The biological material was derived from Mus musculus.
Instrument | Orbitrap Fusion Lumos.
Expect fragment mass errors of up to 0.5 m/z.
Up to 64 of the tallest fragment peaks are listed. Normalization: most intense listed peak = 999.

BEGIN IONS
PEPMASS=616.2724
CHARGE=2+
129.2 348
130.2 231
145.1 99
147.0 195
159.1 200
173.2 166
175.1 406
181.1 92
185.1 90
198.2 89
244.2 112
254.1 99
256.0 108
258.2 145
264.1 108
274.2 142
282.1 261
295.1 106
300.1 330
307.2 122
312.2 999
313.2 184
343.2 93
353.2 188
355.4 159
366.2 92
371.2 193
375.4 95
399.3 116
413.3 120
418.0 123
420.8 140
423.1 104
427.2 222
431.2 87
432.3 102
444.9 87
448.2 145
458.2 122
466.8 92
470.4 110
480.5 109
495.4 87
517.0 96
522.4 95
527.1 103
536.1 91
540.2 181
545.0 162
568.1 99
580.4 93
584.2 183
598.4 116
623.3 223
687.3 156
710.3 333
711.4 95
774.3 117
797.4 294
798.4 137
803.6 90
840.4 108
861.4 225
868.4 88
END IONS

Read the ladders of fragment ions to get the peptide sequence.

Converting the precursor at m/z 616.2724 (2+) to neutral mass gives 1230.530 Da.

Start at 19.018 (water plus a proton) and follow the y series from the C-terminus:
y1 175.1: +156.1 = R
y2 312.2: +137.1 = H
y3 427.2: +115.0 = D
y4 540.2: +113.0 = L/I
y5 687.3: +147.1 = a gap consistent with F, or M(+15.99)
y6 774.3: +87.0 = S
y7 861.4: +87.1 = S
Last y ion to whole peptide (MH+): 370.1 = an unresolved gap

The b-ion series, read from the N-terminus, with a start of 1.007 (one proton):
b? 300.1: +299.1 = a gap, perhaps L/I + W
b? 371.2: +71.1 = A
b? 458.2: +87.0 = S

Putting the steps together: (299.1 Da)ASS(147.1 Da)LDHR. This is not a full sequence. Leu and Ile weigh the same, so both are written L.

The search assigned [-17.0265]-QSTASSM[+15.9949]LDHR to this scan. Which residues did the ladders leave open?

299.1 = [-17.0265]-QST (calculated 299.112)
147.1 = M[+15.9949] (calculated 147.035)
The peptide's calculated mass is 1230.530 Da.

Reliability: 99%
Peak annotations:
175.1  y1
181.1  b2-18
282.1  b3-18
295.1  y2-17
300.1  b3
312.2  y2
343.2  a4
353.2  b4-18
371.2  b4
427.2  y3
431.2  y7(2+)
458.2  b5
466.8  y8(2+)
540.2  y4
687.3  y5
774.3  y6
861.4  y7